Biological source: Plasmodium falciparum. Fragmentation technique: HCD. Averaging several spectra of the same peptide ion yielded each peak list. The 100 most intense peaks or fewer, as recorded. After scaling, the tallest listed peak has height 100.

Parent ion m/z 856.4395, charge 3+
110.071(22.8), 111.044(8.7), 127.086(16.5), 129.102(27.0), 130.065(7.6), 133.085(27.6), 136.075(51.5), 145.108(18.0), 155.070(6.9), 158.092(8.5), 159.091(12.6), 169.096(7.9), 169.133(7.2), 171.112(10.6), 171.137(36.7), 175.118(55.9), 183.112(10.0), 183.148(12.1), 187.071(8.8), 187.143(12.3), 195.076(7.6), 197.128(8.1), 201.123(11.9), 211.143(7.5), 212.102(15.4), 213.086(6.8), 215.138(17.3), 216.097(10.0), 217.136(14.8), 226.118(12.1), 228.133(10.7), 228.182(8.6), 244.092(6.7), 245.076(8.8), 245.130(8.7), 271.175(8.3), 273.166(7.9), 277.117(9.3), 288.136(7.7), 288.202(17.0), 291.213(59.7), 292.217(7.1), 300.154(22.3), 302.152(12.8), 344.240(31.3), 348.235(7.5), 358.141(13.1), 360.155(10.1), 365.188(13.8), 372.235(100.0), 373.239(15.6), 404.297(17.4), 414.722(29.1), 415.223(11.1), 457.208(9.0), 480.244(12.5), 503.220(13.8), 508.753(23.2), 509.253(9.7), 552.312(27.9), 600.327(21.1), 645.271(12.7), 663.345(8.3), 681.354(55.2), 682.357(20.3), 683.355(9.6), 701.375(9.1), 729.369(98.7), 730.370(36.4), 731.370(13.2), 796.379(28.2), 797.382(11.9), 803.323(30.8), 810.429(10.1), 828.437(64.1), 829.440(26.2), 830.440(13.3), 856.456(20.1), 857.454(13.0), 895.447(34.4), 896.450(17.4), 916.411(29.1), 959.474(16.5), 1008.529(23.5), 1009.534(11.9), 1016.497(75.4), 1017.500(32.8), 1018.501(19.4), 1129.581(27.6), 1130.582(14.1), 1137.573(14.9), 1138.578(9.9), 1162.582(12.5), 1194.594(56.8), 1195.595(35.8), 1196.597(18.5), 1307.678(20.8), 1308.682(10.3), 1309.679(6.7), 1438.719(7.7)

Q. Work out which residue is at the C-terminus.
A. It is arginine (R).

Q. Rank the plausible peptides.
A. (itraq4)-AGVPMEVMGLMLGEIVDEYTIR - 0.99

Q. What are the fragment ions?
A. 372.235 is b3; 729.369 is b6; 1016.497 is b9; 828.437 is b7; 1194.594 is y10; 175.118 is y1; 681.354 is y5; 136.075 is immonium Y; 730.370 is b6 13C; 1195.595 is y10 13C; 895.447 is y7; 1017.500 is b9 13C; 344.240 is a3; 796.379 is y6; 552.312 is y4; 1129.581 is b10; 829.440 is b7 13C; 1008.529 is y8; 300.154 is int. LGE; 600.327 is b5; 1307.678 is y11; 682.357 is y5 13C; 1018.501 is b9 13C2; 1196.597 is y10 13C2; 145.108 is cleaved tag; 896.450 is y7 13C; 215.138 is int. TI; 288.202 is y2; 959.474 is b8; 373.239 is b3 13C; 1137.573 is y9; 217.136 is int. LM-CO; 1130.582 is b10 13C; 830.440 is b7 13C2; 731.370 is b6 13C2; 358.141 is int. PME; 302.152 is int. MGL; 645.271 is int. PMEVMG; 187.143 is int. TI-CO; 797.382 is y6 13C; 1009.534 is y8 13C; 171.112 is int. GL; 1308.682 is y11 13C; 360.155 is int. MEV; 810.429 is b7-H2O; 1138.578 is y9 13C; 683.355 is y5 13C2; 701.375 is a6; 457.208 is int. VPME; 187.071 is int. GE; 245.076 is int. DE; 245.130 is int. LM; 158.092 is y1-NH3; 663.345 is y5-H2O; 271.175 is y2-NH3; 197.128 is int. VP; 273.166 is b2; 288.136 is int. VMG; 1438.719 is y12; 169.133 is int. VP-CO; 1309.679 is y11 13C2

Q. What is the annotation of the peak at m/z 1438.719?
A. m/z: 1438.719 | Ion: y12 | Description: the last 12 residues (MLGEIVDEYTIR), charge 1+

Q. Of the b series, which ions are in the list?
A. b2, b3, b5, b6, b7, b8, b9 and b10.

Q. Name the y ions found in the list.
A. y1, y2, y4, y5, y6, y7, y8, y9, y10, y11 and y12.